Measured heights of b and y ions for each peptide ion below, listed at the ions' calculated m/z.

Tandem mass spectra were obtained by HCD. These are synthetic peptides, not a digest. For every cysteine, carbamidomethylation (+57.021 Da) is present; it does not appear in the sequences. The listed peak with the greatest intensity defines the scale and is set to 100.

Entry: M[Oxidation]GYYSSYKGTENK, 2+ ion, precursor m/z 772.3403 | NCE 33
205.064 65 b2
261.156 26 y2
368.127 100 b3
507.249 11 y9++
548.267 46 y5
676.362 17 y6
839.426 18 y7
926.458 21 y8
1013.490 54 y9
1176.553 64 y10
1396.638 18 y12

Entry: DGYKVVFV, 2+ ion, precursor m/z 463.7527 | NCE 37
118.086 92 y1
173.056 10 b2
265.155 42 y2
336.119 28 b3
464.214 32 b4
563.282 100 b5
662.351 53 b6

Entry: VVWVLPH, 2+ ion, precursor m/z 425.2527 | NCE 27
156.077 19 y1
199.144 25 b2
253.130 100 y2
326.184 9 y5++
366.214 23 y3
385.223 4 b3
465.282 15 y4
651.361 40 y5
750.430 3 y6

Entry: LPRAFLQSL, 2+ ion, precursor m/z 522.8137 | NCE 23
132.102 29 y1
219.134 86 y2
347.193 11 y3
349.721 2 b6++
413.750 30 b7++
457.266 44 b8++
460.277 4 y4
466.272 14 y8++
585.351 12 b5
698.435 34 b6
826.493 100 b7
834.483 3 y7
913.525 23 b8
931.536 10 y8

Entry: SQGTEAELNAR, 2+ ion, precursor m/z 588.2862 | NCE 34
175.119 7 y1
216.098 35 b2
246.156 4 y2
273.119 9 b3
360.199 8 y3
374.167 2 b4
473.283 20 y4
602.326 20 y5
673.363 42 y6
802.405 30 y7
903.453 15 y8
960.474 100 y9

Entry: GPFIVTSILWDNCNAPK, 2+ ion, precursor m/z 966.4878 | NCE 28
147.113 8 y1
155.081 13 b2
244.166 34 y2
302.150 58 b3
315.203 11 y3
415.234 63 b4
514.302 45 b5
615.350 25 b6
703.319 26 y6
815.466 17 b8
818.346 41 y7
928.550 19 b9
1004.425 75 y8
1114.630 10 b10
1117.510 100 y9
1230.594 39 y10
1317.626 39 y11
1418.673 86 y12
1517.742 45 y13

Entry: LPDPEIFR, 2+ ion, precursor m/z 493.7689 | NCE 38
175.119 15 y1
211.144 8 b2
322.187 6 y2
326.171 5 b3
331.187 26 y5++
388.701 2 y6++
435.271 11 y3
437.227 5 y7++
564.314 9 y4
661.367 100 y5
776.394 15 y6
873.446 7 y7

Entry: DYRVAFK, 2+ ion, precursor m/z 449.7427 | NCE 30
147.113 69 y1
267.637 1 b4++
279.098 3 b2
294.181 25 y2
303.156 7 b5++
310.698 2 y5++
365.218 7 y3
392.229 100 y6++
435.199 21 b3
464.287 5 y4
534.267 21 b4
605.304 88 b5
620.388 9 y5
752.373 73 b6
783.451 2 y6

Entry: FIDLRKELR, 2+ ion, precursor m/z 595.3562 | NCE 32
175.119 17 y1
261.160 3 b2
288.203 45 y2
351.224 2 y5++
376.187 4 b3
407.767 100 y6++
417.246 1 y3
465.280 5 y7++
508.300 1 b8++
521.822 2 y8++
545.341 6 y4
645.372 3 b5
773.467 4 b6
902.509 20 b7
929.553 1 y7
1015.594 5 b8

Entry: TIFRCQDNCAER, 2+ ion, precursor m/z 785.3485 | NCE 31
175.119 47 y1
215.139 19 b2
304.162 5 y2
362.207 3 b3
375.199 5 y3
518.309 10 b4
535.229 5 y4
598.253 6 b9++
604.748 5 y9++
649.272 100 y5
678.283 5 y10++
734.825 4 y11++
806.398 6 b6
892.358 8 y7
921.425 89 b7
1035.468 7 b8
1052.388 30 y8
1195.498 6 b9
1266.535 7 b10
1395.578 25 b11

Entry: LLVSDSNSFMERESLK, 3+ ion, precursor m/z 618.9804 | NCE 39
147.113 100 y1
227.175 71 b2
260.197 35 y2
520.266 8 y8++
563.782 10 y9++
620.803 7 y10++
632.373 16 y5
721.833 6 y12++
761.415 25 y6
765.349 31 y13++
814.883 8 y14++
892.456 40 y7
1039.524 31 y8
1126.556 30 y9
1240.599 14 y10
1327.631 8 y11
1442.658 6 y12
1529.690 9 y13